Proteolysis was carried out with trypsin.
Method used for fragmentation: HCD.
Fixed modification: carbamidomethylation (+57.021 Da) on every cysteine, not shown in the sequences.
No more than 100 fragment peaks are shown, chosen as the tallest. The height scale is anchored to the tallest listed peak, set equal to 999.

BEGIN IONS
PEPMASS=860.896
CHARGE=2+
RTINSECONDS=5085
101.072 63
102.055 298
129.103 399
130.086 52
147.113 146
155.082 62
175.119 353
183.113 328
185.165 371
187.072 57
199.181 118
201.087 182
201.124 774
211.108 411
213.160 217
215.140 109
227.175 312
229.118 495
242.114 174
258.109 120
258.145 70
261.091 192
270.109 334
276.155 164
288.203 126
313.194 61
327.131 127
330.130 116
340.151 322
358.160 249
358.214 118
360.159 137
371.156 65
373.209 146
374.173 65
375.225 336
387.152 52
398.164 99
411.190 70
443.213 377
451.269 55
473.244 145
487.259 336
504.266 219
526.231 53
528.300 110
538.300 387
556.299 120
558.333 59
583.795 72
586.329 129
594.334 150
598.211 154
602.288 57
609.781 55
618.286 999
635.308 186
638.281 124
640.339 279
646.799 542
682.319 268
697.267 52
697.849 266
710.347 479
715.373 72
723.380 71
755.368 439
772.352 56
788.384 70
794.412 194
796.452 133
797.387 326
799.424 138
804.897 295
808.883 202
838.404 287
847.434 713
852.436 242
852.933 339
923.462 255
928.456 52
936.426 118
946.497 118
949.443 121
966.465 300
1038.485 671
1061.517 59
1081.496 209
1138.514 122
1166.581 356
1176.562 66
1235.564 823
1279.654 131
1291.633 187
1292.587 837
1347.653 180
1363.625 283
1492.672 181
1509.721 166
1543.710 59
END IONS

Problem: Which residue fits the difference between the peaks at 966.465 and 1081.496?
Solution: It works out to 115.031, which fits aspartate (D) (residue mass 115.027).

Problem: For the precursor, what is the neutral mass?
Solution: Computed: 1719.777 Da. Method: (m/z − 1.00728) × 2.

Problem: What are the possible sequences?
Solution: EVEAGPGDQQGDSYLR
P(correct): 0.99

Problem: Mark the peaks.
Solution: 618.286 -> y11++, 1292.587 -> y12, 1235.564 -> y11, 201.124 -> a2, 646.799 -> y12++, 229.118 -> b2, 710.347 -> y6, 211.108 -> b2-H2O, 538.300 -> y4, 175.119 -> y1, 270.109 -> int(PGD), 340.151 -> b3-H2O, 966.465 -> y8, 102.055 -> a1, 838.404 -> y7, 1363.625 -> y13, 682.319 -> y13++, 358.160 -> b3, 1081.496 -> y9, 635.308 -> y5-H2O, 201.087 -> int(EA), 1492.672 -> y14, 327.131 -> int(GPGD), 288.203 -> y2, 638.281 -> y12-NH3++, 1138.514 -> y10, 949.443 -> y8-NH3, 258.109 -> int(EAG), 398.164 -> int(PGDQ), 411.190 -> b4-H2O, 101.072 -> Q immonium, 155.082 -> int(GP), 451.269 -> y3, 609.781 -> y11-NH3++

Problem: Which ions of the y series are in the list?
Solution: y1, y2, y3, y4, y6, y7, y8, y9, y10, y11, y12, y13 and y14.

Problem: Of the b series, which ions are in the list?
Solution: b2 and b3.

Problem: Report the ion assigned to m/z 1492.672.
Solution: It is y14 at m/z 1492.672: the last 14 residues (EAGPGDQQGDSYLR), charge 1+.